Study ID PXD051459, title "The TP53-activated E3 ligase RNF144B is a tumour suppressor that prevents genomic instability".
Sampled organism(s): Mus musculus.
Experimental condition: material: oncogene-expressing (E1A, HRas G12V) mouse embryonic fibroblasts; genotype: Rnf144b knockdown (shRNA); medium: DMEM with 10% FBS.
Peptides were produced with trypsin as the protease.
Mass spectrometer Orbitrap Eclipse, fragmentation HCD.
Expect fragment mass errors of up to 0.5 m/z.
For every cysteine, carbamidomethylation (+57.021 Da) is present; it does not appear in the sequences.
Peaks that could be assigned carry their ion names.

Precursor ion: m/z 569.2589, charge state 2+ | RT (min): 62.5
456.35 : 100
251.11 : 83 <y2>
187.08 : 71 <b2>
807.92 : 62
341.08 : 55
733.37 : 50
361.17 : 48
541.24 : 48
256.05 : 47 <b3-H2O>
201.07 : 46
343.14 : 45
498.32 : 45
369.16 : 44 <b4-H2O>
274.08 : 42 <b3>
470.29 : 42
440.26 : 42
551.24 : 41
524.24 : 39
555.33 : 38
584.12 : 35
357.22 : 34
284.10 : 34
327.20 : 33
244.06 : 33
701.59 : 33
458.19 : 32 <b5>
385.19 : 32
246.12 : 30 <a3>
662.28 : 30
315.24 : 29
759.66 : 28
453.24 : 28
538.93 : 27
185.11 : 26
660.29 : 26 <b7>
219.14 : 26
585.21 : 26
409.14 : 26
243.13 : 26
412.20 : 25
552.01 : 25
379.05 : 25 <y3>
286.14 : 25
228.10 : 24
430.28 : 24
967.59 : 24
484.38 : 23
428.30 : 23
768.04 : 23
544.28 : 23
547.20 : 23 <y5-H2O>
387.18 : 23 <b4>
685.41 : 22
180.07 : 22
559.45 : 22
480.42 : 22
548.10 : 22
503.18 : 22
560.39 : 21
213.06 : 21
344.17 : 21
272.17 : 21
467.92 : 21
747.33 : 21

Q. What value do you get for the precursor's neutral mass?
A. It comes to 1136.503 Da, via (m/z − 1.00728) × 2.

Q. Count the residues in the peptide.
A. 11 residues long.

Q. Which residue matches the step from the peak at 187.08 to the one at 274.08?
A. The residue mass of serine (S) is 87.03, which matches the gap of 87.00.

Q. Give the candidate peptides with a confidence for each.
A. GESLADSVQTM
Confidence: almost certain

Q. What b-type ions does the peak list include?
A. b2, b3, b4, b5 and b7.

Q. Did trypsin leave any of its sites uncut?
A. No missed cleavages.